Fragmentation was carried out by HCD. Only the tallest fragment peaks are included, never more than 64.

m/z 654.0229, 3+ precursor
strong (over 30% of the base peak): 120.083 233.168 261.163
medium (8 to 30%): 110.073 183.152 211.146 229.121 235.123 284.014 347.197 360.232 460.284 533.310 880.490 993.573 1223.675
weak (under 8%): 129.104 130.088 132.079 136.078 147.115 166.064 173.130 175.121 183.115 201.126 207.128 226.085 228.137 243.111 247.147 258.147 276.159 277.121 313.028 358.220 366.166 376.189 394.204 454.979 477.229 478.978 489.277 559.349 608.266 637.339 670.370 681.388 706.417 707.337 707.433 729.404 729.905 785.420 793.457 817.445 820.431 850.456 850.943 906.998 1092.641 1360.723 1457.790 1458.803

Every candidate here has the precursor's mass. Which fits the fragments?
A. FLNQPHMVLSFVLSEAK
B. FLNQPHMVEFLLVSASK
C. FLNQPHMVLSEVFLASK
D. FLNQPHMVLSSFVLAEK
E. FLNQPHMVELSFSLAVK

D

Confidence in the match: confident, 99%
Matched peaks:
- 147.115: y1+ +K
- 276.159: y2+ +E
- 347.197: y3+ +A
- 460.284: y4+ +L
- 559.349: y5+ +V
- 706.417: y6+ +F
- 793.457: y7+ +S
- 880.490: y8+ +S
- 993.573: y9+ +L
- 1092.641: y10+ +V
- 1223.675: y11+ +M
- 1457.790: y13+ +PH
- 729.404: y13++
- 850.456: y15++ +NQ
- 906.998: y16++ +L
- 261.163: b2+ +FL
- 129.104: y1-H2O+
- 130.088: y1-NH3+
- 258.147: y2-H2O+
- 233.168: a2+
- 173.130: int(LS-CO)
- 183.115: int(LS-H2O)
- 201.126: int(LS)
- 207.128: int(PH-CO)
- 228.137: int(LN)
- 235.123: int(PH)
- 243.111: int(NQ)
- 247.147: int(FV)
- 360.232: int(FVL)
- 366.166: int(PHM)
- 477.229: int(NQPH)
- 110.073: immonium H
- 120.083: immonium F
- 729.905: y13++ 13C
- 1458.803: y13+ 13C